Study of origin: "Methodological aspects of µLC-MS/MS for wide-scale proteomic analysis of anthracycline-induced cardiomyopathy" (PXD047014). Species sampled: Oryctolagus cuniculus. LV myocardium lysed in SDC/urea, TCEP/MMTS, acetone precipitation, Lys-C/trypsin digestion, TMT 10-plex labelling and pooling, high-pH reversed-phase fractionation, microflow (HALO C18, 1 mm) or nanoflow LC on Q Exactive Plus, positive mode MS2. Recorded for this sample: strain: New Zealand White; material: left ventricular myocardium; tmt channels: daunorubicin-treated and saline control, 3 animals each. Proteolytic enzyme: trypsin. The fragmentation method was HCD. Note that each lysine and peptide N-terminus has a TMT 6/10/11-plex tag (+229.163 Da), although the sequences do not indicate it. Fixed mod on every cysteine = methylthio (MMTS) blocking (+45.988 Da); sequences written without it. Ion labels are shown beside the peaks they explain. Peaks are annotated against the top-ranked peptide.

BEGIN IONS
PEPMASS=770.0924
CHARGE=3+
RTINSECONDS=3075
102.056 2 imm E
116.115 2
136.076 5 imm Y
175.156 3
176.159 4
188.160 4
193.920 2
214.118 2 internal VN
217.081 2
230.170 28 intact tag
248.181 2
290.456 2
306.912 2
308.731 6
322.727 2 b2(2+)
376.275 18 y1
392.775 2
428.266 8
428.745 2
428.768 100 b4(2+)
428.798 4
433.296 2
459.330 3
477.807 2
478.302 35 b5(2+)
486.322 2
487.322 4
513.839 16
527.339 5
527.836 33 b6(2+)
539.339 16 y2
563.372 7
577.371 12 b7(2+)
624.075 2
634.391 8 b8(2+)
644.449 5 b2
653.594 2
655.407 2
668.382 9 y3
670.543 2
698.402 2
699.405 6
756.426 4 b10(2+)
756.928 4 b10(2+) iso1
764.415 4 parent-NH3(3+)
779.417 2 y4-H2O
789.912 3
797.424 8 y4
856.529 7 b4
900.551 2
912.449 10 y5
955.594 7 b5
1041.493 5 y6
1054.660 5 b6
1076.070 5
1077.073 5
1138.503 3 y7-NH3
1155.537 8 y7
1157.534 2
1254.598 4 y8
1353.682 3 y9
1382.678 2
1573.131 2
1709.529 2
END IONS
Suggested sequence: GKPDVVVNEDEEYK
Estimated confidence: almost certain
Other contenders: -
Monoisotopic mass: 2307.2567 Da
Precursor mass error: -0.6 ppm
Explained intensity: 73%
Backbone bonds with an ion: 11 of 13
Neutral mass: 2307.255 Da